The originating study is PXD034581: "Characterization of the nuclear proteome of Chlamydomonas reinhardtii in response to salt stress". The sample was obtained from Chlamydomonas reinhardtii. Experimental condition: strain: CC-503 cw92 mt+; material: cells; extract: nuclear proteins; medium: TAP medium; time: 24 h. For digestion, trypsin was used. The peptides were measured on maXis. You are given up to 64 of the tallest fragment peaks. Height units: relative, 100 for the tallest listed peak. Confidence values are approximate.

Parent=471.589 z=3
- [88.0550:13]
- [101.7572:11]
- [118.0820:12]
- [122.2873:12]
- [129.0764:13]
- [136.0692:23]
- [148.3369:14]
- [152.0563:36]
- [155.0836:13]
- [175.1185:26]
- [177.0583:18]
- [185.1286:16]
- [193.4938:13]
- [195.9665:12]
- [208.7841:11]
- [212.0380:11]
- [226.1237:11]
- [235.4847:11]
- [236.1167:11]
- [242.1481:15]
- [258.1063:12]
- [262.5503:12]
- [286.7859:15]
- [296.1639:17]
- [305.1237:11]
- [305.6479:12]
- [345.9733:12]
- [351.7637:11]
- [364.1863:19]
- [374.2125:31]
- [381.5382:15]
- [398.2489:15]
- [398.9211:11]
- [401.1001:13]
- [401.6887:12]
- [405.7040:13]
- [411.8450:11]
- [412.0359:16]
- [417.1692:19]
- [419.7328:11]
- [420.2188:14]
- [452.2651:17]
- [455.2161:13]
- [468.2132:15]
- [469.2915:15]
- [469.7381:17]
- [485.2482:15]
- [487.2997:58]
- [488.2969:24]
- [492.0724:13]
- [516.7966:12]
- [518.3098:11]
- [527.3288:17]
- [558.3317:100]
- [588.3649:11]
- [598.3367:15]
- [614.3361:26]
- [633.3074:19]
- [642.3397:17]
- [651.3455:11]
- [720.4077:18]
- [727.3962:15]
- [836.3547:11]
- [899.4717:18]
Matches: {"LQRAEEQALQAR": "99%"}
Explained intensity: 30% | Bond coverage: 9 of 11 | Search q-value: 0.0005 | Protein match: Uncharacterized protein (CHLRE_11g467620v5, A0A2K3D7G4) | Order taken from the database: L1-Q2, Q10-A11
Interpreted peaks:
ion	m/z
y5	558.3317
y4	487.2997
y3	374.2125
y1	175.1185
b6++	364.1863
b4-NH3	452.2651
b2	242.1481
b3	398.2489
b4	469.2915
b5	598.3367
b8-NH3++	455.2161